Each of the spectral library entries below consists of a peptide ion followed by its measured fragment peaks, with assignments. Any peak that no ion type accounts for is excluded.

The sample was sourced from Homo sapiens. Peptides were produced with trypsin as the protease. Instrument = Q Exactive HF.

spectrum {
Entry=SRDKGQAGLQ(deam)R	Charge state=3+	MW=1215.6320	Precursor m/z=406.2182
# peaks
86.097 ... 135 (immonium L/I)
175.120 ... 417 (y1)
272.645 ... 105 (b5^2+)
304.163 ... 136 (y2)
359.169 ... 181 (b3)
417.244 ... 90 (y3)
474.269 ... 1000 (y4)
487.259 ... 133 (b4)
545.308 ... 743 (y5)
}
Probability correct: 99%

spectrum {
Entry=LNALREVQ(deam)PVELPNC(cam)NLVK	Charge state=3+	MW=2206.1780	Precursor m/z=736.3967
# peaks
169.133 ... 149 (internal-PV-CO)
183.149 ... 99 (internal-LP-CO)
197.128 ... 113 (internal-PV)
211.143 ... 95 (internal-LP)
228.134 ... 86 (b2)
299.170 ... 49 (b3)
326.171 ... 207 (internal-VQ(deam)P)
422.720 ... 215 (y7^2+)
479.259 ... 51 (y8^2+)
486.172 ... 49 (internal-PNC(cam)N)
511.784 ... 114 (b9^2+)
599.259 ... 114 (internal-PNC(cam)NL)
633.337 ... 50 (y5)
697.391 ... 50 (b6)
747.379 ... 127 (y6)
796.464 ... 141 (b7)
844.433 ... 1000 (y7)
925.508 ... 680 (b8)
957.526 ... 145 (y8)
1086.562 ... 242 (y9)
1121.633 ... 125 (b10)
1250.672 ... 348 (b11)
1282.674 ... 51 (y11)
1363.750 ... 87 (b12)
}
Probability correct: 99%

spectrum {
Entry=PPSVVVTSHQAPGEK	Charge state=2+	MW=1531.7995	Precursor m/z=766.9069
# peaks
129.103 ... 203 (y1-H2O)
147.112 ... 44 (y1)
282.145 ... 64 (b3)
284.126 ... 116 (internal-PGE)
353.220 ... 69 (a4)
381.212 ... 146 (b4)
383.228 ... 66 (internal-PSVV)
412.218 ... 51 (y4-H2O)
430.229 ... 1000 (y4)
452.288 ... 61 (a5)
480.283 ... 144 (b5)
501.268 ... 248 (y5)
579.347 ... 71 (b6)
693.855 ... 52 (b14^2+)
694.350 ... 61 (b14^2+ iso1)
718.380 ... 253 (y14^2+)
757.897 ... 50 (precursor-H2O^2+)
853.414 ... 131 (y8)
954.458 ... 171 (y9)
1032.541 ... 164 (b10)
1053.530 ... 193 (y10)
1103.582 ... 478 (b11)
1152.600 ... 161 (y11)
1338.688 ... 142 (y13)
}
Probability correct: 99%